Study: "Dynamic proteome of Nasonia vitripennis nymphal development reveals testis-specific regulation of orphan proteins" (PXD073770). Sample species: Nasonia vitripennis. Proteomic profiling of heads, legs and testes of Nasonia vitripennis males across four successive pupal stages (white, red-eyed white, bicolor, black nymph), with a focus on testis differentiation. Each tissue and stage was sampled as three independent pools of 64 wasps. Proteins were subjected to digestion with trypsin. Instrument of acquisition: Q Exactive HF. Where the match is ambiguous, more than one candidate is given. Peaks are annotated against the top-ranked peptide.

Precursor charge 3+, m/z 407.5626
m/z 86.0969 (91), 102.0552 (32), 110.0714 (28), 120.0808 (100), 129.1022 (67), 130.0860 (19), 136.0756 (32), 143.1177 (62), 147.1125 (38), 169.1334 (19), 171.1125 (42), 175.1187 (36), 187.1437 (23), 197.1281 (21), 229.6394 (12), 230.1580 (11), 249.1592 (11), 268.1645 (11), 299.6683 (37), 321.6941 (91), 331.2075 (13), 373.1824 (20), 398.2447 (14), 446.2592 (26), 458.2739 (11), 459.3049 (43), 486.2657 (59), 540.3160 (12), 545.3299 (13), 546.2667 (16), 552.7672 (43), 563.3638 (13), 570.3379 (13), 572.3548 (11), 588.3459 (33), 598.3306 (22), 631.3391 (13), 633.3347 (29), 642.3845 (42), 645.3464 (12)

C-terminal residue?
K, that is, lysine.

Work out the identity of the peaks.
120.0808  Imm-F
86.0969  Imm-L/I
129.1022  y1-H2O
486.2657  b4
459.3049  y4
147.1125  y1
588.3459  y5
102.0552  Imm-E
633.3347  b5
373.1824  b3
130.0860  y1-NH3
570.3379  y5-H2O
458.2739  a4
230.1580  y4 2+

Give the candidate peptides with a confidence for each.
SRELFEGVRK
Estimated probability: 0.99
Probable second peptide in the scan: VAPVAVEK (2+), giving b2 171.1125, b3 268.1645, y4 446.2592, y5 545.3299, y6 642.3845